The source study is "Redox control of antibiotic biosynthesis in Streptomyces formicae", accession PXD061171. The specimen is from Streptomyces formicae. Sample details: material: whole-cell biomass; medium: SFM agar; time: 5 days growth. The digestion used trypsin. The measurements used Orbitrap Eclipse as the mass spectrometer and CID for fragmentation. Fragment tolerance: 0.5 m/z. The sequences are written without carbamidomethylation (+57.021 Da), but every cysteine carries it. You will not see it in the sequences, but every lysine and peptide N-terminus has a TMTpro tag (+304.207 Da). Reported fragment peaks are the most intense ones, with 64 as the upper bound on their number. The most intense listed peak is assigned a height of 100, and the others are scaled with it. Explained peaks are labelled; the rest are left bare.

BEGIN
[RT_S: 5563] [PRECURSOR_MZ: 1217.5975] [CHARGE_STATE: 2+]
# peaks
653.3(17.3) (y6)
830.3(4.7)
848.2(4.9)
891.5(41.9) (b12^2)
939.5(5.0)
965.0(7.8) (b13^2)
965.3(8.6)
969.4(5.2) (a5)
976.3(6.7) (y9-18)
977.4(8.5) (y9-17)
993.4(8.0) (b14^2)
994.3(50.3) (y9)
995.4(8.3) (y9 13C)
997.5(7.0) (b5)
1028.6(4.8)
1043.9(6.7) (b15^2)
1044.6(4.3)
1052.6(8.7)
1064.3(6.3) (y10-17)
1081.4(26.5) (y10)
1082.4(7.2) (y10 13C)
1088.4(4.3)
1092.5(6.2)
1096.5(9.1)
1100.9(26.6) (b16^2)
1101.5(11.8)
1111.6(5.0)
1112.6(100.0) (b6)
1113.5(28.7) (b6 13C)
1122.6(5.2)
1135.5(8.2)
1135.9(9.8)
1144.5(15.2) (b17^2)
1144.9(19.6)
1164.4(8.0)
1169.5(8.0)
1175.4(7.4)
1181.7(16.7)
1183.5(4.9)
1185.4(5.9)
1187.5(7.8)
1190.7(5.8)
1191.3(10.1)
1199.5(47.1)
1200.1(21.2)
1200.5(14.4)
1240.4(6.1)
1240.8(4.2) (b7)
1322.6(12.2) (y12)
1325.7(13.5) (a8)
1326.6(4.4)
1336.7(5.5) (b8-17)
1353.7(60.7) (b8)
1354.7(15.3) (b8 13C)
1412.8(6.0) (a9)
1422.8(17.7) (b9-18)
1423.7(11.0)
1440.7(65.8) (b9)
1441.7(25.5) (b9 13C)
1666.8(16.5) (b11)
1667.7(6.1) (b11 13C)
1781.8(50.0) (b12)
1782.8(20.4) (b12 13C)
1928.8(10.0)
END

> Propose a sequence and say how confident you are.
FREFLDQISPEDFGTNSQ (99%)

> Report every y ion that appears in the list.
y6, y9, y10 and y12.